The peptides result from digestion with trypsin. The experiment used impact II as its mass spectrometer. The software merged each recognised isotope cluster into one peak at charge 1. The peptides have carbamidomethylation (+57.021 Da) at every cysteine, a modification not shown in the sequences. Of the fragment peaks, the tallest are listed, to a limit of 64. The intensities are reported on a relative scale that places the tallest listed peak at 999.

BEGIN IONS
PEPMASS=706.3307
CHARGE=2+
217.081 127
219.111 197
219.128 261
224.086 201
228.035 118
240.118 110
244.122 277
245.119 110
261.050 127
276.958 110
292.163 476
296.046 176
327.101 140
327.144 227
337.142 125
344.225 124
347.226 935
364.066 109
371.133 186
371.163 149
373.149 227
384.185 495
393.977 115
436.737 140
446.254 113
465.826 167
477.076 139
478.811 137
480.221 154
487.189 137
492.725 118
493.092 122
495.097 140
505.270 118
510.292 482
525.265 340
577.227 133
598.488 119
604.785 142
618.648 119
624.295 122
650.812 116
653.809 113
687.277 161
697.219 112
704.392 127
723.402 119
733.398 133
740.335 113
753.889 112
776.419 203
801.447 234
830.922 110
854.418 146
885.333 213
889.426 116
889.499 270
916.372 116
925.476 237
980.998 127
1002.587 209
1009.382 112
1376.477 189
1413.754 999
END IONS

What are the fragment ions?
347.23 is y3 | 510.29 is y4 | 925.48 is y8 | 373.15 is b3 | 885.33 is b8-NH3 | 604.79 is y10-NH3++ | 487.19 is b4 | 723.40 is y6 | 653.81 is b11++

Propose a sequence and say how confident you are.
EGWNSDNVYKLS
Estimated confidence: 99%
Alternative assignments: nothing close

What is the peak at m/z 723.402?
The m/z 723.402 peak is y6, meaning the last 6 residues (NVYKLS), charge 1+.

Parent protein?
Cytochrome c mitochondrial import factor CYC2 (CYC2, P38909), residues 355 to 366.